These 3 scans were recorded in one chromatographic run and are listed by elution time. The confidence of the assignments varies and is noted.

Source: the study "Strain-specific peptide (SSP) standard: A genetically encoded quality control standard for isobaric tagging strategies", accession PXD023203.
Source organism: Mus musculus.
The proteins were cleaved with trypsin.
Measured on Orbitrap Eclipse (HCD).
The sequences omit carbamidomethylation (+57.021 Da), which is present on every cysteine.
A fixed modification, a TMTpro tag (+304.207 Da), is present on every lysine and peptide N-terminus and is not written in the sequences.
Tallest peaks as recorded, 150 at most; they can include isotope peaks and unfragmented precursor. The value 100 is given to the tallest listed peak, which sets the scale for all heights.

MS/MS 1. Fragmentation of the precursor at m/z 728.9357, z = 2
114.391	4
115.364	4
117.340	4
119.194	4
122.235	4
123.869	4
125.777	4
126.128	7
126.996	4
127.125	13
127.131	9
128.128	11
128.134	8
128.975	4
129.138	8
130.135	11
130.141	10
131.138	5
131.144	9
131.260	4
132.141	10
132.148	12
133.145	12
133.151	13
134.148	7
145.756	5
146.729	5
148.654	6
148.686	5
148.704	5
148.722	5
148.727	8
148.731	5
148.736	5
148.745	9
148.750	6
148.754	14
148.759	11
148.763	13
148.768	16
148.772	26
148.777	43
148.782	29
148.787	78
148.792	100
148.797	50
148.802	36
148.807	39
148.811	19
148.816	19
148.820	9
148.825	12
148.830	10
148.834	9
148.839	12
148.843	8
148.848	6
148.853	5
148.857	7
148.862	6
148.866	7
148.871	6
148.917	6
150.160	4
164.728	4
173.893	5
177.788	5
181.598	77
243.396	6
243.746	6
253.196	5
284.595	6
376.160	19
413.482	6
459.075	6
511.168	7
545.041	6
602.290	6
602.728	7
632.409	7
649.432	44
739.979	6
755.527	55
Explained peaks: -
Call: unknown

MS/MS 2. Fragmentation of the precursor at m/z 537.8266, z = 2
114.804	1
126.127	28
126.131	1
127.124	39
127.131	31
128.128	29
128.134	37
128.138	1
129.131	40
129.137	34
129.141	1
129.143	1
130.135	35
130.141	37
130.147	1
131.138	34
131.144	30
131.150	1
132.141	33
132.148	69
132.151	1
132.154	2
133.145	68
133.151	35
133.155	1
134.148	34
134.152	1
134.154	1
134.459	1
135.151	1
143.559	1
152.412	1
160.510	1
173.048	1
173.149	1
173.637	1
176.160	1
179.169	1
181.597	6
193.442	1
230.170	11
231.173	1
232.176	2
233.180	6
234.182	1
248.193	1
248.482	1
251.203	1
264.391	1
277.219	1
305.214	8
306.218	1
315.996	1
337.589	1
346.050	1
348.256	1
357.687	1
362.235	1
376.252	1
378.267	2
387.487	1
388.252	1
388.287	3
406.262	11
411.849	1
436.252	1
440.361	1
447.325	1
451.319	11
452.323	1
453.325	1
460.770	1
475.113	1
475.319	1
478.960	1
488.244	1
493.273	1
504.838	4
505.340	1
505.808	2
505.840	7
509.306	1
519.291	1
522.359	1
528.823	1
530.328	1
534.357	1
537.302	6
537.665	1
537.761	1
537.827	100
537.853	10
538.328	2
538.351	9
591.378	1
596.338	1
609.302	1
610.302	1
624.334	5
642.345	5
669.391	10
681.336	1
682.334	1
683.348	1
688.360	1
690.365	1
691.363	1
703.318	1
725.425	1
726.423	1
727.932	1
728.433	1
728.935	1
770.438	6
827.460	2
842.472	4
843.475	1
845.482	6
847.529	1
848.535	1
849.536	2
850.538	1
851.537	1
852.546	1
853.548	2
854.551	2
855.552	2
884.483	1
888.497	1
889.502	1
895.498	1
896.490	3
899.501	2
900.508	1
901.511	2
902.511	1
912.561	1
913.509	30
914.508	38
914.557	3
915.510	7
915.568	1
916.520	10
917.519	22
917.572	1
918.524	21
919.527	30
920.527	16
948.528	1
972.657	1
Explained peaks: -
Call: no peptide assigned

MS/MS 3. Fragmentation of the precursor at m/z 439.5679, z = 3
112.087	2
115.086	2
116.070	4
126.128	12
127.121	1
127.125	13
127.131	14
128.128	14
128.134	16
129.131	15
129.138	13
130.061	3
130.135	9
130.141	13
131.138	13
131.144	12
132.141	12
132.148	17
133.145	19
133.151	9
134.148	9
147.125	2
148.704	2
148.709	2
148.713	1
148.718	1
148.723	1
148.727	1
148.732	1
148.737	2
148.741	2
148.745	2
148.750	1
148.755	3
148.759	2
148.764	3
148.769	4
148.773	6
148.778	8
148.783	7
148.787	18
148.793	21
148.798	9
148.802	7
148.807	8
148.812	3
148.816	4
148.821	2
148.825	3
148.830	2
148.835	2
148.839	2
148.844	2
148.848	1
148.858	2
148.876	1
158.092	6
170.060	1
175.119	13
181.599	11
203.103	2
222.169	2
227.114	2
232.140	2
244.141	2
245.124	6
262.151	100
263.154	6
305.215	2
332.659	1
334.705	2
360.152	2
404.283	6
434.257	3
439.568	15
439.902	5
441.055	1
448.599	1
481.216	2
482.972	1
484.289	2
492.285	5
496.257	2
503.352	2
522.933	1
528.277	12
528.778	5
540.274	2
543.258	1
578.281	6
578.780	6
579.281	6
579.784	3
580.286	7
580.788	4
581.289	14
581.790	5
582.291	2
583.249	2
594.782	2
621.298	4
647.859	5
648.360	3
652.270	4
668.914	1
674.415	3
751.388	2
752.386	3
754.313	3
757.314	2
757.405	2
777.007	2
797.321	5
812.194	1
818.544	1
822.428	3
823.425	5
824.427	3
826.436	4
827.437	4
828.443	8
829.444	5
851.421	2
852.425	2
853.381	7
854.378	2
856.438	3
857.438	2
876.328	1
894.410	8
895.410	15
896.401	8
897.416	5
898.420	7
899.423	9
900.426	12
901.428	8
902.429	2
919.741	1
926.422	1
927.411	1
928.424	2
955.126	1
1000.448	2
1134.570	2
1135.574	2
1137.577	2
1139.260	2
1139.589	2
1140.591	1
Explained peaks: -
Call: no confident match